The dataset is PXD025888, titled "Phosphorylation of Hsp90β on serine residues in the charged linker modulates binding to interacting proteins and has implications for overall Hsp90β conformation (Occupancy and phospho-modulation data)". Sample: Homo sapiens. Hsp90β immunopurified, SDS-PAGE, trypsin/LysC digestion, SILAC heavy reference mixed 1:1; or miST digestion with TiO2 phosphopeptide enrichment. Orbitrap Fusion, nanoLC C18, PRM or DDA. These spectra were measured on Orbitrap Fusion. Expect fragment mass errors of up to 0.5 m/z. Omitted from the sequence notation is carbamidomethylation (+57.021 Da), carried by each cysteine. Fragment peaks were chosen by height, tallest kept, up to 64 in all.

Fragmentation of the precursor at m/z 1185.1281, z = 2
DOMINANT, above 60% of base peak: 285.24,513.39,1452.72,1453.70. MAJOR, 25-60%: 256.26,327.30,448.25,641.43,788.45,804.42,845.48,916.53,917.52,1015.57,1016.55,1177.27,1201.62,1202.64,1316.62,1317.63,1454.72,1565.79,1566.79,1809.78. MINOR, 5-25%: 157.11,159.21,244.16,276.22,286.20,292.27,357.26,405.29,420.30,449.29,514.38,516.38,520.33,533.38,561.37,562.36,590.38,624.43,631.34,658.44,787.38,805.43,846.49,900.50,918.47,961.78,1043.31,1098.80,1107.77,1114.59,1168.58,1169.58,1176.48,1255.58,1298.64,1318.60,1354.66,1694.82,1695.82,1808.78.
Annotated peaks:
256.26,y2 +TK[+8.0142]
327.30,y3 +A
513.39,y4 +W
641.43,y5 +Q
788.45,y6 +F
845.48,y7 +G
916.53,y8 +A
1015.57,y9 +V
1114.59,y10 +V
1201.62,y11 +S
1316.62,y12 +D
1452.72,y13 +K[+8.0142]
1565.79,y14 +I
1694.82,y15 +E
961.78,y17++ +LN
1043.31,y18++ +Y
157.11,b2 +GV
285.24,b3 +Q
448.25,b4 +Y
561.37,b5 +L
804.42,b7 +NE
1168.58,b10 +IK[+8.0142]D
1255.58,b11 +S
1354.66,b12 +V
1453.70,b13 +V
624.43,y5-NH3
1298.64,y12-H2O
658.44,b6-NH3
787.38,b7-NH3
900.50,b8-NH3
420.30,a4
533.38,a5
1176.48,parent-H2O++
159.21,immonium W
449.29,b4 13C
514.38,y4 13C
805.43,b7 13C
846.49,y7 13C
1016.55,y9 13C
1202.64,y11 13C
1317.63,y12 13C
1454.72,b13 13C
1566.79,y14 13C
1695.82,y15 13C
Sequence: GVQYLNEIK[+8.0142]DSVVAGFQWATK[+8.0142] - very high
Formula: C96[13C]12H165N23[15N]4O32; Precursor error: +0.8 ppm; Intensity explained: 78%; Source protein: Elongation factor 2 (EEF2, P13639)